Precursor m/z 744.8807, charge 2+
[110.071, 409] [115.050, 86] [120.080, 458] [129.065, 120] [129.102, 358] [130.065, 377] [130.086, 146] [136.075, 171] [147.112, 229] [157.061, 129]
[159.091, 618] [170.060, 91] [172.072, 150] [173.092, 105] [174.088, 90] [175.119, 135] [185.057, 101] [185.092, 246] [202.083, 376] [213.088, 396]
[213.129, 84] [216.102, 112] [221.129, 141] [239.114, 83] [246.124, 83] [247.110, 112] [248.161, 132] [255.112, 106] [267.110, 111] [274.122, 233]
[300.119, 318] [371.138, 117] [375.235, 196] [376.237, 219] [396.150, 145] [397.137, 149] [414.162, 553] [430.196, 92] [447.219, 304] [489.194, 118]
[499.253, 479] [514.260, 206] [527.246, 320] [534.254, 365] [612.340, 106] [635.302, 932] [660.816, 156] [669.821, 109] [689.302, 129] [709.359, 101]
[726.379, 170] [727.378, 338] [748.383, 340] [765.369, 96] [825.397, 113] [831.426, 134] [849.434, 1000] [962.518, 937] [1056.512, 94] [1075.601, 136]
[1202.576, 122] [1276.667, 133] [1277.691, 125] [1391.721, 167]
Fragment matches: y(1)-H2O = 129.102, y(1)-NH3 = 130.086, y(1) = 147.112, internal-SN-CO = 174.088, a(2) = 185.092, internal-SN = 202.083, b(2) = 213.088, b(3) = 300.119, b(4)-H2O = 396.150, b(4)-NH3 = 397.137, b(4) = 414.162, y(4)-NH3 = 430.196, y(4) = 447.219, a(5) = 499.253, b(5) = 527.246, y(5) = 534.254, y(6) = 635.302, y(7) = 748.383, y(8)-H2O = 831.426, y(8) = 849.434, y(9) = 962.518, y(10) = 1075.601, y(12) = 1276.667, y(13) = 1391.721
Sequence: PDSNLLTITSGQDK
Probability: 99%
Chemical formula: C62H105N17O25; Bond coverage: 11 of 13; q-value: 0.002; From protein: Protein AF-9 (MLLT3, P42568); Position in protein: 265-278; Protein's organism: Homo sapiens; Neutral mass: 1487.747 Da; Order taken from the database: G11-D13

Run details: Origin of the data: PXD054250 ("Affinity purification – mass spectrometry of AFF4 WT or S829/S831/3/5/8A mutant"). The sample is from Homo sapiens. The sample: strain: HEK293T; material: cells; treatment: insulin; dose: 100 nM; time: 30 min; extract: anti-FLAG immunoprecipitation. The proteins underwent trypsin digestion. The instrument used was Orbitrap Fusion Lumos. Multiply charged fragments may be listed at their singly charged m/z, since the data were charge-deconvoluted.